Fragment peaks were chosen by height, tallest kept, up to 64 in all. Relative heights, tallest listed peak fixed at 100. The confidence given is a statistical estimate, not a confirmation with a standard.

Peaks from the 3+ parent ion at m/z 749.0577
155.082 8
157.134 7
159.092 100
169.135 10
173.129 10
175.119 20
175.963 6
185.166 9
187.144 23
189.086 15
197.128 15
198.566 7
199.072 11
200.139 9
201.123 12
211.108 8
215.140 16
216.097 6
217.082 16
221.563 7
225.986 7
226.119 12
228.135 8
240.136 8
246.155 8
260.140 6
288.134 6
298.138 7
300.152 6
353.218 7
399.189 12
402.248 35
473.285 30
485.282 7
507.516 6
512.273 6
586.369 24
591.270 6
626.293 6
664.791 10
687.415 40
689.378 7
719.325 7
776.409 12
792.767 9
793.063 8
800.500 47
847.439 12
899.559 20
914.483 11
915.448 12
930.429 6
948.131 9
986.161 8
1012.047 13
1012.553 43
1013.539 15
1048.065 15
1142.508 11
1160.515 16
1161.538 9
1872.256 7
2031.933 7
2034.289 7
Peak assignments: 175.119 = y1 | 246.155 = y2 | 402.248 = y4 | 473.285 = y5 | 586.369 = y6 | 687.415 = y7 | 800.500 = y8 | 899.559 = y9 | 217.082 = b2 | 930.429 = b8 | 1160.515 = b10 | 199.072 = b2-18 | 1142.508 = b10-18 | 664.791 = b11-18^2 | 189.086 = a2 | 187.144 = internal LT-28 | 197.128 = internal LT-18 | 215.140 = internal LT | 228.135 = internal AGV | 260.140 = internal TW-28 | 288.134 = internal TW | 159.092 = W immonium
Putative IDs:
1. DTAEKQWAETWVLTLAGVAR (prob. 0.99)
Elemental formula: C101H157N27O31
Theoretical neutral mass: 2244.1539 Da
Error: -1.2 ppm
Matched intensity: 55%
From protein: Protein MON2 homolog (MON2, Q7Z3U7)
Location: 1105-1124
Species: Homo sapiens
Measured neutral mass: 2244.151 Da
Residues whose order the peaks leave open: D1-T2, A3-A8, E9-T10, G17-V18

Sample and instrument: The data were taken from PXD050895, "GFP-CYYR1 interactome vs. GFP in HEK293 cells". Sample organism: Homo sapiens. Conditions of this sample: strain: HEK293; material: cell lysate; extract: GFP-Trap affinity pull-down. The proteins underwent trypsin digestion. The spectra come from Q Exactive HF-X, and fragmentation was by HCD.